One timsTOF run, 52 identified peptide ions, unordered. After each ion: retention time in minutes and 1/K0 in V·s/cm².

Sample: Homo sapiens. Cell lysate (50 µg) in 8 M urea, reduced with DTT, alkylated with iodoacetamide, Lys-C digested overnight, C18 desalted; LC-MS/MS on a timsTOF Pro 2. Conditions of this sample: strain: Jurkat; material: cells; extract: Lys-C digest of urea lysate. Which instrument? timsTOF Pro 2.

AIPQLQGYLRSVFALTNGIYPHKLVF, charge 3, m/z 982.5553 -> 1/K0 1.174, RT 53.1 min
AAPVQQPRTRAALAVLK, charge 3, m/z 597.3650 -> 1/K0 0.874, RT 24.1 min
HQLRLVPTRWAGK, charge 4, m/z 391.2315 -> 1/K0 0.723, RT 23.7 min
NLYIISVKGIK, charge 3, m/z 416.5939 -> 1/K0 0.735, RT 32.7 min
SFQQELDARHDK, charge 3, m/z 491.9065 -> 1/K0 0.744, RT 19.5 min
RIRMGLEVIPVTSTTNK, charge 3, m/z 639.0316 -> 1/K0 0.865, RT 29.8 min
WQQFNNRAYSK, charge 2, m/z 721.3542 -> 1/K0 0.973, RT 21.5 min
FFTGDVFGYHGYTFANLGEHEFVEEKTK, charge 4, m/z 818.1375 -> 1/K0 1.013, RT 39.7 min
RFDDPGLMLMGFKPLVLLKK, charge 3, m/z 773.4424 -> 1/K0 1.029, RT 44.4 min
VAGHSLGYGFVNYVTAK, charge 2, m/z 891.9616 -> 1/K0 1.081, RT 33.7 min
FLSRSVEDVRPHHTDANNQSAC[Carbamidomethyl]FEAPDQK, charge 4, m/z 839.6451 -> 1/K0 0.942, RT 23.1 min
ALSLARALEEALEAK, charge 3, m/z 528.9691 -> 1/K0 0.783, RT 45.3 min
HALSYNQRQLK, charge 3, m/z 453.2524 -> 1/K0 0.780, RT 16.5 min
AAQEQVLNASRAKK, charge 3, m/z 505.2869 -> 1/K0 0.756, RT 15.8 min
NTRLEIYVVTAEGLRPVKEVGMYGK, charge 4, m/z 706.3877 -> 1/K0 0.927, RT 36.3 min
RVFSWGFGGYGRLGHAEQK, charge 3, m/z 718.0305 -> 1/K0 0.942, RT 29.7 min
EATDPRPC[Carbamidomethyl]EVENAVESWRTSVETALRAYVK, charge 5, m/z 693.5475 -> 1/K0 0.939, RT 48.2 min
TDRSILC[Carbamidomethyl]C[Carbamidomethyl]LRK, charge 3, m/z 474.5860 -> 1/K0 0.739, RT 23.6 min
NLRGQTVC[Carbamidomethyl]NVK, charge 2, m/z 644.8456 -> 1/K0 0.913, RT 16.1 min
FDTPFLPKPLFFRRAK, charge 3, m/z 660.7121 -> 1/K0 0.861, RT 36.7 min
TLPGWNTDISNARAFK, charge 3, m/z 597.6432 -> 1/K0 0.844, RT 33.2 min
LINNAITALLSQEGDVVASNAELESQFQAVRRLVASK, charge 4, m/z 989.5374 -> 1/K0 1.094, RT 53.7 min
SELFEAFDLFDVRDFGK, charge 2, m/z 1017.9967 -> 1/K0 1.236, RT 51.0 min
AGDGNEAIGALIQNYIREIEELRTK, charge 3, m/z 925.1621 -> 1/K0 1.114, RT 52.0 min
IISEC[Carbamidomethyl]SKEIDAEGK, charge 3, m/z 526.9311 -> 1/K0 0.801, RT 20.0 min
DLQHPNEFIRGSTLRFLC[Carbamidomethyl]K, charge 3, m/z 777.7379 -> 1/K0 0.996, RT 34.4 min
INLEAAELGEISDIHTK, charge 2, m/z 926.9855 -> 1/K0 1.194, RT 35.7 min
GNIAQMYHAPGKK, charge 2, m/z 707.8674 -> 1/K0 0.987, RT 19.5 min
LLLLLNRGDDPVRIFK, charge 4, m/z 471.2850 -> 1/K0 0.789, RT 39.3 min
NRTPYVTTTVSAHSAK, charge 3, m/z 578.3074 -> 1/K0 0.886, RT 18.3 min
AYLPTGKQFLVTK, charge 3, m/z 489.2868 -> 1/K0 0.735, RT 40.1 min
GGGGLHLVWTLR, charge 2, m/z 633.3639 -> 1/K0 0.959, RT 35.7 min
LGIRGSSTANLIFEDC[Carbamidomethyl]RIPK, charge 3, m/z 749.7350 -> 1/K0 0.984, RT 32.9 min
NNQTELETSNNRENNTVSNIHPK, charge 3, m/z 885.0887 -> 1/K0 0.978, RT 19.6 min
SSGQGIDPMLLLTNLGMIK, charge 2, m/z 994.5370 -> 1/K0 1.166, RT 54.3 min
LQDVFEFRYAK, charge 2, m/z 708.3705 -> 1/K0 1.001, RT 33.2 min
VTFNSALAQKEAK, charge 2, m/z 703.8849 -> 1/K0 1.023, RT 23.1 min
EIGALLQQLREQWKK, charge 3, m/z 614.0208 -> 1/K0 0.843, RT 39.0 min
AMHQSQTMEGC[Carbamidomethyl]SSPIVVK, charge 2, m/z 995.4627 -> 1/K0 1.132, RT 23.6 min
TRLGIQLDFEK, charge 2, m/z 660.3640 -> 1/K0 0.965, RT 32.5 min
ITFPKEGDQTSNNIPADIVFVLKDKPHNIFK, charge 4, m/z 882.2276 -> 1/K0 1.064, RT 40.5 min
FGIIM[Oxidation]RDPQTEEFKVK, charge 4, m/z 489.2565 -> 1/K0 0.785, RT 28.7 min
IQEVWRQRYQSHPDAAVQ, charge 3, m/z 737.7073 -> 1/K0 0.912, RT 23.7 min
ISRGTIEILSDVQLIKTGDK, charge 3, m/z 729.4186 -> 1/K0 0.973, RT 36.8 min
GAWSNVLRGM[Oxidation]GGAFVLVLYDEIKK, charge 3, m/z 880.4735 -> 1/K0 1.108, RT 48.1 min
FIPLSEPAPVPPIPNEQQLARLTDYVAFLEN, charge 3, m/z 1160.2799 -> 1/K0 1.065, RT 56.6 min
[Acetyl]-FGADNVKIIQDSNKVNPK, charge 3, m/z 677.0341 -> 1/K0 0.936, RT 46.8 min
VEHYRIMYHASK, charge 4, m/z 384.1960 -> 1/K0 0.727, RT 18.0 min
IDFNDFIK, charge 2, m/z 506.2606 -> 1/K0 0.818, RT 39.4 min
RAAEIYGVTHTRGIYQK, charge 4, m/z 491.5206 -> 1/K0 0.801, RT 21.3 min
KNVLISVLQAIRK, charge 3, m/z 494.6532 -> 1/K0 0.771, RT 38.7 min
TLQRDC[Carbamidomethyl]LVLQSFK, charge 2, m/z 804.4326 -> 1/K0 1.080, RT 31.0 min